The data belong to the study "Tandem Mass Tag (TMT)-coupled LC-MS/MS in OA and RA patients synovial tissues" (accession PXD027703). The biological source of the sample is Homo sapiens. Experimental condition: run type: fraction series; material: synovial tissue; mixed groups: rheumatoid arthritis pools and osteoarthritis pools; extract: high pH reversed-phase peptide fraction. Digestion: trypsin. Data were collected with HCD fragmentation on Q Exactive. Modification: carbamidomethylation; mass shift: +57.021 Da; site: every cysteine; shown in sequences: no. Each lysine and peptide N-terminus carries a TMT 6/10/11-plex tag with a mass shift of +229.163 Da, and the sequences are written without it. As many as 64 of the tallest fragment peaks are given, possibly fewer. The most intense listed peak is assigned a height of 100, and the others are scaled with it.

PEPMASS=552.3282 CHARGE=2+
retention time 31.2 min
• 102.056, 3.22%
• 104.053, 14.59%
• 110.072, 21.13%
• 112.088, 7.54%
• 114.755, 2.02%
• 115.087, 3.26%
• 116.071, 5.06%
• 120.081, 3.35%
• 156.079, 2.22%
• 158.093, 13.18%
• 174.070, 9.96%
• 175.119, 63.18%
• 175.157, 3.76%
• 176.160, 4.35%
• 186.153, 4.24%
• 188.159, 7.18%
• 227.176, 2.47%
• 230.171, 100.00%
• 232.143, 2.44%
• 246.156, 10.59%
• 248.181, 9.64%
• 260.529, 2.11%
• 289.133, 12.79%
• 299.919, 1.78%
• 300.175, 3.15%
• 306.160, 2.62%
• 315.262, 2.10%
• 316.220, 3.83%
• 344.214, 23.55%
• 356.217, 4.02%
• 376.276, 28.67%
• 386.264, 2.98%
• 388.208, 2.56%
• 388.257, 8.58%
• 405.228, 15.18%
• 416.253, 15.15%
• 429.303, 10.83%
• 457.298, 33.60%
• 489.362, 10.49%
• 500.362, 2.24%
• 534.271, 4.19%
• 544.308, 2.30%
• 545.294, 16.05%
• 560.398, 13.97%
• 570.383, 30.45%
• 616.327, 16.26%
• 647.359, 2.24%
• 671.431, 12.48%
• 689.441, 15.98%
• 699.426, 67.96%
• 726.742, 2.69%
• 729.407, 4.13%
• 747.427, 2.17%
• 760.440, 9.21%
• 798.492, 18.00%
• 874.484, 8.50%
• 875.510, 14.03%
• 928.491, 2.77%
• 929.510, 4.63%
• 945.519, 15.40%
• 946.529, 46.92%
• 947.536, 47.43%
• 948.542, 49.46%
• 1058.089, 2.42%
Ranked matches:
1. NLIEVMR: 99%
Modified residues: only the fixed ones
Theoretical neutral mass: 1102.6372 Da
Explained intensity: 51%
Precursor neutral mass: 1102.642 Da
Assigned peaks:
- 102.056: immonium E
- 104.053: immonium M
- 112.088: immonium R-NH3
- 158.093: y1-NH3
- 175.119: y1
- 230.171: tag ion
- 289.133: y2-NH3
- 306.160: y2
- 316.220: a1
- 344.214: b1
- 356.217: internal LIE
- 405.228: y3
- 429.303: a2
- 457.298: b2
- 534.271: y4
- 570.383: b3
- 647.359: y5
- 671.431: a4
- 699.426: b4
- 760.440: y6
- 798.492: b5